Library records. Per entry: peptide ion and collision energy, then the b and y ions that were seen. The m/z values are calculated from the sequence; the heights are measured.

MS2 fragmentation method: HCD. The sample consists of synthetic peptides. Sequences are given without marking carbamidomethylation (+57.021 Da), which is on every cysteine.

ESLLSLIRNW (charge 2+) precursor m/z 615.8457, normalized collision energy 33
205.097/3 <y1>
217.082/11 <b2>
319.140/3 <y2>
330.166/14 <b3>
443.250/2 <b4>
475.241/16 <y3>
588.325/29 <y4>
701.409/24 <y5>
788.441/100 <y6>
901.525/41 <y7>
912.551/3 <b8>
1014.609/7 <y8>
1026.594/2 <b9>
1101.641/2 <y9>

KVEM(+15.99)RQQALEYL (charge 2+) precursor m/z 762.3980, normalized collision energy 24
132.102/6 <y1>
228.171/4 <b2>
295.165/22 <y2>
357.213/4 <b3>
424.208/3 <y3>
458.737/4 <b7²⁺>
494.256/13 <b8²⁺>
537.292/10 <y4>
550.798/28 <b9²⁺>
615.319/100 <b10²⁺>
696.851/57 <b11²⁺>
916.467/6 <b7>
987.504/6 <b8>
1100.588/6 <b9>
1167.583/3 <y9>
1229.631/9 <b10>
1296.625/6 <y10>
1395.694/4 <y11>

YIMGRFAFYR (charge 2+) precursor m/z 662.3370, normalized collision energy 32
175.119/100 <y1>
277.155/62 <b2>
338.182/9 <y2>
408.195/3 <b3>
430.232/4 <y6²⁺>
458.743/8 <y7²⁺>
485.251/9 <y3>
524.263/20 <y8²⁺>
556.288/16 <y4>
580.805/12 <y9²⁺>
621.318/16 <b5>
703.356/39 <y5>
768.386/3 <b6>
839.423/12 <b7>
916.479/3 <y7>
986.492/36 <b8>
1047.519/8 <y8>
1149.555/36 <b9>

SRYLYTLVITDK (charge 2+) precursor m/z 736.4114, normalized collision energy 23
147.113/46 <y1>
244.140/10 <b2>
262.140/34 <y2>
363.187/89 <y3>
449.245/17 <b7²⁺>
476.271/59 <y4>
498.779/26 <b8²⁺>
555.321/12 <b9²⁺>
575.340/11 <y5>
605.845/19 <b10²⁺>
688.424/12 <y6>
789.472/11 <y7>
897.483/31 <b7>
996.551/100 <b8>
1109.635/79 <b9>
1210.683/52 <b10>
1325.710/82 <b11>

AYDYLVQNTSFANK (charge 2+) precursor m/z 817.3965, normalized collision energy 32
147.113/16 <y1>
235.108/41 <b2>
261.156/22 <y2>
332.193/23 <y3>
350.135/100 <b3>
479.261/16 <y4>
513.198/13 <b4>
566.293/20 <y5>
626.282/12 <b5>
667.341/17 <y6>
700.346/3 <y12²⁺>
725.350/3 <b6>
781.384/36 <y7>
909.442/36 <y8>
1008.511/62 <y9>
1121.595/25 <y10>
1284.658/6 <y11>
1399.685/12 <y12>

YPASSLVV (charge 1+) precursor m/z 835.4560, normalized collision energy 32
217.155/25 <y2>
261.123/77 <b2>
332.160/67 <b3>
419.193/59 <b4>
506.225/37 <b5>
619.309/100 <b6>
672.393/28 <y7>
718.377/56 <b7>

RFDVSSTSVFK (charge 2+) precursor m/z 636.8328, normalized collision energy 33
147.113/100 <y1>
294.181/90 <y2>
393.250/8 <y3>
419.204/24 <b3>
518.272/7 <b4>
605.304/17 <b5>
793.384/14 <b7>
854.462/9 <y8>
880.416/86 <b8>
979.484/72 <b9>
1126.553/28 <b10>

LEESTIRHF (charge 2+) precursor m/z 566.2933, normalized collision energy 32
166.086/12 <y1>
243.134/47 <b2>
303.145/10 <y2>
372.177/10 <b3>
445.230/12 <y7²⁺>
459.246/12 <y3>
483.754/6 <b8²⁺>
509.751/24 <y8²⁺>
572.330/14 <y4>
673.378/15 <y5>
760.410/48 <y6>
829.441/9 <b7>
889.453/100 <y7>
1018.495/32 <y8>

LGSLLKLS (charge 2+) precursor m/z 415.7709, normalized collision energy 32
106.050/50 <y1>
171.113/92 <b2>
258.145/83 <b3>
347.229/100 <y3>
371.229/62 <b4>
460.313/63 <y4>
612.408/79 <b6>
660.429/17 <y6>
717.451/61 <y7>

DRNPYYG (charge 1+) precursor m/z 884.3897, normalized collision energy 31
239.103/5 <y2>
272.135/35 <b2>
386.178/62 <b3>
402.166/5 <y3>
499.219/34 <y4>
613.262/9 <y5>
646.294/7 <b5>
769.363/100 <y6>
809.358/10 <b6>

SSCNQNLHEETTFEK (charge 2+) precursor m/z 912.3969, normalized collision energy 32
147.113/61 <y1>
175.071/21 <b2>
276.155/51 <y2>
423.224/51 <y3>
524.271/26 <y4>
883.404/66 <y7>
941.389/21 <b8>
1020.463/100 <y8>
1070.432/26 <b9>
1133.547/54 <y9>
1199.475/23 <b10>
1247.590/44 <y10>
1401.570/27 <b12>